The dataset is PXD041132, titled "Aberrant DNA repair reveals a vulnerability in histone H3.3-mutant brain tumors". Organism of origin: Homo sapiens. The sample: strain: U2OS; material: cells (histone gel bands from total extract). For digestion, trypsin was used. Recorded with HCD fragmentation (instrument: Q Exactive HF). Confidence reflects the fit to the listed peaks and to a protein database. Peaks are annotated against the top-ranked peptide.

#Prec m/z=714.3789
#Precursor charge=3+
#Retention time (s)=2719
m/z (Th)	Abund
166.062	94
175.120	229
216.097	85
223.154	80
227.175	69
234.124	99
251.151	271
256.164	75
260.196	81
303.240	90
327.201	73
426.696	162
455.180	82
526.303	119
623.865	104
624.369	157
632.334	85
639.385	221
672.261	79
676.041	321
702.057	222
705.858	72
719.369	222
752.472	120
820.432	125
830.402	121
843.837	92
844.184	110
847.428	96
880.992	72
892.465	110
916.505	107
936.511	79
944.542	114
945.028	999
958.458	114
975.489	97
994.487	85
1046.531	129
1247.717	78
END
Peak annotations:
internal SGA	216.097
b2+	256.164
b3+	327.201
b5+	526.303
y6+	632.334
b6+	639.385
y7+	719.369
b7+	752.472
y8-NH3+	830.402
y8+	847.428
y9-NH3+	958.458
y9+	975.489
y10+	1046.531
Best match: K(prop)AAAQLLQSQAQQSGAQQTK
Match confidence: 85%
Also possible: (prop)-KAAAQLLQSQAQQSGAQQTK (confidence 5%)
PTMs: propionylation on K1; Calculated mass: 2140.1236 Da; Precursor mass error: -4.1 ppm; Bonds covered: 10 of 19; Precursor neutral mass: 2140.115 Da